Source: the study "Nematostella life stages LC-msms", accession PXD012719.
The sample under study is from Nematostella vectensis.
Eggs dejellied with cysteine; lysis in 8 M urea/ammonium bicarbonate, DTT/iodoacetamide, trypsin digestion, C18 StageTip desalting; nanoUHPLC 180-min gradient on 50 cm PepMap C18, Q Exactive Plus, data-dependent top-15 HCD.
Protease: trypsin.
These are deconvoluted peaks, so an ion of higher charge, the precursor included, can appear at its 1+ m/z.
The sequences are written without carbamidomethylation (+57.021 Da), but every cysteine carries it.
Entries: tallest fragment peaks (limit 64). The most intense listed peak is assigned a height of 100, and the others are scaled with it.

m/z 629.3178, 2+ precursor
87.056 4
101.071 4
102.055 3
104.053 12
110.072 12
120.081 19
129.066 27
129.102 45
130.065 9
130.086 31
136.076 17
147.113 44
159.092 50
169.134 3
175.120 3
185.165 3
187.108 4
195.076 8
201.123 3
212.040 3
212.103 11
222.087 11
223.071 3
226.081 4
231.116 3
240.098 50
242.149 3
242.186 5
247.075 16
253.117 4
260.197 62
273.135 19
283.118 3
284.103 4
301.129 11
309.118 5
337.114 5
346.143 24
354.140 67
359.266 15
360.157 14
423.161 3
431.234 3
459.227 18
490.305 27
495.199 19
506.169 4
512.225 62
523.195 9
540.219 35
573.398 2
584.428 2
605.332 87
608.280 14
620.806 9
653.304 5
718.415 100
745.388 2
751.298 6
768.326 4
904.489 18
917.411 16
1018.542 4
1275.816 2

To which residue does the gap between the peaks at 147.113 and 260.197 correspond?
The match is leucine or isoleucine (L/I): gap 113.084, residue mass 113.084.

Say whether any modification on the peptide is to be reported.
Yes, report cyclisation to pyroglutamate on the N-terminus.

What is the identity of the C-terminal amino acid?
Lysine (K).

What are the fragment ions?
Imm-N	87.056
Imm-Q	101.071
Imm-M	104.053
y1-H2O	129.102
y1-NH3	130.086
y1	147.113
Imm-W	159.092
a2	212.103
b2-H2O	222.087
b2-NH3	223.071
internal MV	231.116
b2	240.098
y2-H2O	242.186
internal DM	247.075
y2	260.197
internal NW-CO	273.135
internal NW	301.129
b3-NH3	337.114
internal DMV	346.143
b3	354.140
y3	359.266
internal IDM	360.157
internal IDMV	459.227
y4	490.305
a4	512.225
b4-NH3	523.195
b4	540.219
y5	605.332
p-NH3^2	620.806
b5	653.304
y6	718.415
b6-NH3	751.298
b6	768.326
y7	904.489
y8	1018.542

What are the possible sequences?
[Gln->pyro-Glu]-QQNWIDMVLK, 99%